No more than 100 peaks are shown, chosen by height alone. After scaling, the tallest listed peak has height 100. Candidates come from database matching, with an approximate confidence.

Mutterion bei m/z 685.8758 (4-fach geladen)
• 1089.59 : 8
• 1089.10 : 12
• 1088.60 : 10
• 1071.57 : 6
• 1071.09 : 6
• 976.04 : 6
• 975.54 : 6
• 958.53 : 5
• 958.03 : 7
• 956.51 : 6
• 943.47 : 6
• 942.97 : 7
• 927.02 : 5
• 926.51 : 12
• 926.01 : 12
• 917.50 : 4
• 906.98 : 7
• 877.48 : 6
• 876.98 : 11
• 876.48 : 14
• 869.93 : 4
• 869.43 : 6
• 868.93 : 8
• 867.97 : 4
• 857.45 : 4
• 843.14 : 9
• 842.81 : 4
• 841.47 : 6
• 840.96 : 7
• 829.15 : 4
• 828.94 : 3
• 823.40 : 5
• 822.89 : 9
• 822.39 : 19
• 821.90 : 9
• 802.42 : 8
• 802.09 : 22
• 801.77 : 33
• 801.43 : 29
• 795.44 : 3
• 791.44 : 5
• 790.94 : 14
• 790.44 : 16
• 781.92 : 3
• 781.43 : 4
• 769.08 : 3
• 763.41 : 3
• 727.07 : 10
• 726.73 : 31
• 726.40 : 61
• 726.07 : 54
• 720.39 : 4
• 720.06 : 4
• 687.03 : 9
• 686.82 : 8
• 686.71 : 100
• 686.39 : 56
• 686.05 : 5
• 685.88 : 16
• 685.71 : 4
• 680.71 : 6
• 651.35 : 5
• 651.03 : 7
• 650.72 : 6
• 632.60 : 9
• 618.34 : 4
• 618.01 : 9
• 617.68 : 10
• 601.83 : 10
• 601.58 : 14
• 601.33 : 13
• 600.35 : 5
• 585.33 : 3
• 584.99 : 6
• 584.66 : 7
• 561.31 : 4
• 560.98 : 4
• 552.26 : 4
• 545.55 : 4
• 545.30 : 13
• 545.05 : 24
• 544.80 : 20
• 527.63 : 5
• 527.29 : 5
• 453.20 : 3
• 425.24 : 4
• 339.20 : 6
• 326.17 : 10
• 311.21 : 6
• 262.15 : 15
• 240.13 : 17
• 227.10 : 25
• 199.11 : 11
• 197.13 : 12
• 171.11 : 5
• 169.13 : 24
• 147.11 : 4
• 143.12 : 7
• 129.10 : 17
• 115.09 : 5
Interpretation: AAPVPEPEVVATPPADAGRGLIRVDSR [0.99]
Mods: none
Chemical formula: C119H198N36O38
Intensity explained: 48%
Residues the ladder does not order: A1-P3, P7-E8, P13-D16, A17-D25, S26-R27
Explained peaks: 115.09 a2 | 240.13 b3 | 262.15 y2 | 311.21 a4 | 326.17 internal VPE | 339.20 b4 | 425.24 internal PEVV | 453.20 internal PEPE | 527.29 y15+++ | 527.63 y15+++ isotope | 560.98 y16+++ | 561.31 y16+++ isotope | 584.66 y17+++ | 584.99 y17+++ isotope | 585.33 y17+++ 2nd isotope | 600.35 y11++ | 617.68 y18+++ | 618.01 y18+++ isotope | 618.34 y18+++ 2nd isotope | 685.88 precursor++++ | 726.07 y21+++ | 726.40 y21+++ isotope | 726.73 y21+++ 2nd isotope | 727.07 y21+++ 3rd isotope | 769.08 y22+++ | 781.43 y15-H2O++ | 781.92 y15-NH3++ | 790.44 y15++ | 790.94 y15++ isotope | 791.44 y15++ 2nd isotope | 801.43 y23+++ | 801.77 y23+++ isotope | 802.09 y23+++ 2nd isotope | 840.96 y16++ | 841.47 y16++ isotope | 867.97 y17-NH3++ | 876.48 y17++ | 876.98 y17++ isotope | 877.48 y17++ 2nd isotope | 917.50 y18-NH3++ | 926.01 y18++ | 926.51 y18++ isotope | 927.02 y18++ 2nd isotope | 975.54 y19++ | 976.04 y19++ isotope | 1088.60 y21++ | 1089.10 y21++ isotope

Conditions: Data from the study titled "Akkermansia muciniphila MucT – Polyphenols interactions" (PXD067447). The origin of the sample is Akkermansia muciniphila ATCC BAA-835. Experimental condition: strain: MucT (ATCC BAA-835); material: cells; medium: basal medium; treatment: vehicle control; time: 12 h. The proteins underwent trypsin digestion. The measurements used Orbitrap Exploris 480 as the mass spectrometer and HCD for fragmentation.